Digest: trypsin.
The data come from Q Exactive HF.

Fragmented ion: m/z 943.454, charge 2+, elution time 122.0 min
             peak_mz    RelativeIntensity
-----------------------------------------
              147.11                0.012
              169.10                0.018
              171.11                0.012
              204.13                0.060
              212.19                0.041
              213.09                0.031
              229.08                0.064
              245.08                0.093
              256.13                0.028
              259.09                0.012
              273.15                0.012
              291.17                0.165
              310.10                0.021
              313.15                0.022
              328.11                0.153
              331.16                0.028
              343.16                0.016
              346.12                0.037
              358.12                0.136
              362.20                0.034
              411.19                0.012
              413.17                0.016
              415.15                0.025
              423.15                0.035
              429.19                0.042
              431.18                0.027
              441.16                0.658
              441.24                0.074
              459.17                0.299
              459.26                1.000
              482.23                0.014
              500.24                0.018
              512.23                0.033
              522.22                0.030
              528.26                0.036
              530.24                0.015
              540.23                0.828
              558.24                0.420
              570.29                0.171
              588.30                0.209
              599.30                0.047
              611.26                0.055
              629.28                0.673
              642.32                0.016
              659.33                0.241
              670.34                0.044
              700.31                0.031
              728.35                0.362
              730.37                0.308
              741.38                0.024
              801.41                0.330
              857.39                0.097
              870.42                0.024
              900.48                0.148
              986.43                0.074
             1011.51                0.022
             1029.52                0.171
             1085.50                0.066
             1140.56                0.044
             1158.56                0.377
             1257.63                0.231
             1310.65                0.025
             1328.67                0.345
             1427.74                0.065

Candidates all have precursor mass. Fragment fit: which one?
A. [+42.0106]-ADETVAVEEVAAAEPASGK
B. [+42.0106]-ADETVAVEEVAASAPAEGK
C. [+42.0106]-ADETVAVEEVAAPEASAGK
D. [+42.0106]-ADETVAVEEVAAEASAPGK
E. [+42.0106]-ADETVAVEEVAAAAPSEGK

Selected: A, [+42.0106]-ADETVAVEEVAAAEPASGK. Matched fragment ions of the b and y series: 24 for A, 20 for B, 21 for C, 21 for D and 21 for E.

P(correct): 0.99
What each peak is: y1+ at 147.11; int. PA at 169.10; int. VA at 171.11; y2+ at 204.13; b2+ at 229.08; int. DE at 245.08; int. PAS at 256.13; int. EE at 259.09; y3-H2O+ at 273.15; y3+ at 291.17; int. PASG at 313.15; int. DET-H2O at 328.11; int. AAAE at 343.16; int. DET at 346.12; b3+ at 358.12; y4+ at 362.20; int. AVEE at 429.19; a4+ at 431.18; b4-H2O+ at 441.16; y5-H2O+ at 441.24; b4+ at 459.17; y5+ at 459.26; a5+ at 530.24; b5-H2O+ at 540.23; b5+ at 558.24; y6-H2O+ at 570.29; y6+ at 588.30; b6-H2O+ at 611.26; b6+ at 629.28; y7+ at 659.33; b7+ at 728.35; y8+ at 730.37; y9+ at 801.41; b8+ at 857.39; y10+ at 900.48; b9+ at 986.43; y11-H2O+ at 1011.51; y11+ at 1029.52; b10+ at 1085.50; y12-H2O+ at 1140.56; y12+ at 1158.56; y13+ at 1257.63; y14-H2O+ at 1310.65; y14+ at 1328.67; y15+ at 1427.74